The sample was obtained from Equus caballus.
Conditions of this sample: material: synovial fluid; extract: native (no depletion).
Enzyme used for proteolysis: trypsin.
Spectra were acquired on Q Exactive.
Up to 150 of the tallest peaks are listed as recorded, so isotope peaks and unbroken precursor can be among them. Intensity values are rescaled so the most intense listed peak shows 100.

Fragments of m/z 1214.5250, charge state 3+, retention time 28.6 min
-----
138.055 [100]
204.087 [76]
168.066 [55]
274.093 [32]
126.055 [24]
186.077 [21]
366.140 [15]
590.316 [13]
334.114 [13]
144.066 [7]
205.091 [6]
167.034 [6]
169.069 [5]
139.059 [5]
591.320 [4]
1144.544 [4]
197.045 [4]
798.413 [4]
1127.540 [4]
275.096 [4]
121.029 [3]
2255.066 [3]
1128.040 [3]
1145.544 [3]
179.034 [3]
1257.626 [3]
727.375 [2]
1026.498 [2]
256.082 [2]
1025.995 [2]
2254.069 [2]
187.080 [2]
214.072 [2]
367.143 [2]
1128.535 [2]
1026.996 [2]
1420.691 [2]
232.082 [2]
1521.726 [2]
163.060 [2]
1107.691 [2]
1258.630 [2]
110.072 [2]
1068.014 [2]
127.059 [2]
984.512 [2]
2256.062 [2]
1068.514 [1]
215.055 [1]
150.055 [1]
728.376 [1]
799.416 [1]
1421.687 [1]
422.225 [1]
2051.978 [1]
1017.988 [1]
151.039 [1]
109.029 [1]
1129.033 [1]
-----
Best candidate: SSLNQTYIC(cam)SVAHPASSTK with an N-glycan of about 1591 Da, composition not settled
Posterior probability: 0.90
Other candidates: none in contention
Measured neutral mass: 3640.553 Da
Peak assignments:
  138.055 ox HexNAc fragment
  204.087 ox HexNAc
  168.066 ox HexNAc-2H2O
  186.077 ox HexNAc-H2O
  366.140 ox HexHexNAc
  590.316 y6
  144.066 ox HexNAc fragment
  205.091 ox HexNAc 13C
  169.069 ox HexNAc-2H2O 13C
  139.059 ox HexNAc fragment 13C
  591.320 y6 13C
  1144.544 y11
  798.413 y8
  1127.540 Y1++
  2255.066 Y1 13C
  1128.040 Y1++ 13C
  1145.544 y11 13C
  1257.626 y12
  727.375 y7
  1026.498 Y0++ 13C
  1025.995 Y0++
  2254.069 Y1
  187.080 ox HexNAc-H2O 13C
  367.143 ox HexHexNAc 13C
  1128.535 Y1++ 13C2
  1026.996 Y0++ 13C2
  1420.691 y13
  1521.726 y14
  1258.630 y12 13C
  110.072 immonium H
  984.512 y10
  2256.062 Y1 13C2
  728.376 y7 13C
  799.416 y8 13C
  1421.687 y13 13C
  422.225 y4
  1129.033 Y1++ 13C3